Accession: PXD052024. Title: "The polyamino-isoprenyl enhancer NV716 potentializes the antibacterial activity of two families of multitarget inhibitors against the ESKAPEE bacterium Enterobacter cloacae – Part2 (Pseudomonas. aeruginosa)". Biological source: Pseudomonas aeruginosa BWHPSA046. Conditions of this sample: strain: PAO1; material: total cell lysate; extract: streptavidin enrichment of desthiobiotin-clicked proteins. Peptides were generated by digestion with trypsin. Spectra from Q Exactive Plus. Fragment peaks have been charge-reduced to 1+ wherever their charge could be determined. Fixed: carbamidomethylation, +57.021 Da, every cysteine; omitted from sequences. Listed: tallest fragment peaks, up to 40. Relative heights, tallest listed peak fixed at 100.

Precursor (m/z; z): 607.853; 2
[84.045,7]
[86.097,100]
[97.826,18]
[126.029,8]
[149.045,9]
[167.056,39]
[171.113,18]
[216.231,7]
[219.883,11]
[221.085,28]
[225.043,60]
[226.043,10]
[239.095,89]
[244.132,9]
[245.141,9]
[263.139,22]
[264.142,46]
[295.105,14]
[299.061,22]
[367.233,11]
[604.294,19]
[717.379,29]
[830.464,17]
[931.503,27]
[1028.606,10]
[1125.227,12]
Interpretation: LGLTLLDVNEK
Estimated probability: 0.99
Alternative assignments: nothing close
Modified residues: none | Chemical formula: C54H95N13O18 | Monoisotopic mass: 1213.6918 Da | Explained intensity: 35% | Cleavages seen: 5 of 10 | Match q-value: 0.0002
What each peak is: Imm-E-H2O = 84.045, Imm-L/I = 86.097, b2 = 171.113, b4-H2O = 367.233, y5 = 604.294, y6 = 717.379, y7 = 830.464, y8 = 931.503